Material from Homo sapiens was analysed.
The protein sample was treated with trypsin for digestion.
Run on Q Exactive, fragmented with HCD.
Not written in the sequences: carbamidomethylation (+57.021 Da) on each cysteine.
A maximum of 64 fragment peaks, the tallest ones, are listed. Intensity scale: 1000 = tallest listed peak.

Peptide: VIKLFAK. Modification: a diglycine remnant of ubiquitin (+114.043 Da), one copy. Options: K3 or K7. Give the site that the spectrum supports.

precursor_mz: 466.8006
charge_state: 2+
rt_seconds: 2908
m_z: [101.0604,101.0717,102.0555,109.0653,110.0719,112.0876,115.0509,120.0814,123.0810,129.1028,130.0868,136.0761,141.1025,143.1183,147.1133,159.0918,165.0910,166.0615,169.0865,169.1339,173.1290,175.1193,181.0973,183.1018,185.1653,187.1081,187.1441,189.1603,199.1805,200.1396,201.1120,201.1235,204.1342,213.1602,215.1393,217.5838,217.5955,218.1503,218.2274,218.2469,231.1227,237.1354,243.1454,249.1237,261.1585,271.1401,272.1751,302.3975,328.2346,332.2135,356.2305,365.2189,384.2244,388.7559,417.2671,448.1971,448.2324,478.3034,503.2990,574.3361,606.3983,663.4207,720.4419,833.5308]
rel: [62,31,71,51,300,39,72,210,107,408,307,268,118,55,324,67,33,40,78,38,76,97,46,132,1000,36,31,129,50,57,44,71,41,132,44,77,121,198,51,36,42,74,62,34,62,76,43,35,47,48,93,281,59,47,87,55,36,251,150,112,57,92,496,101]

The site turns out to be K3: VIK[GG]LFAK. Take y1 at 147.1133, y3 at 365.2189 and y4 at 478.3034: this evidence fits K3 and not K7.

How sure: 99%
Fragment ions:
147.1133 y1 +K
218.1503 y2 +A
365.2189 y3 +F
478.3034 y4 +L
720.4419 y5 +K[GG]
833.5308 y6 +I
417.2671 y6 2+
213.1602 b2 +VI
129.1028 y1-H2O
130.0868 y1-NH3
200.1396 y2-H2O
201.1235 y2-NH3
185.1653 a2
261.1585 internal-LF
328.2346 internal-IK[GG]-CO
356.2305 internal-IK[GG]
503.2990 internal-K[GG]LF
574.3361 internal-K[GG]LFA
120.0814 immonium F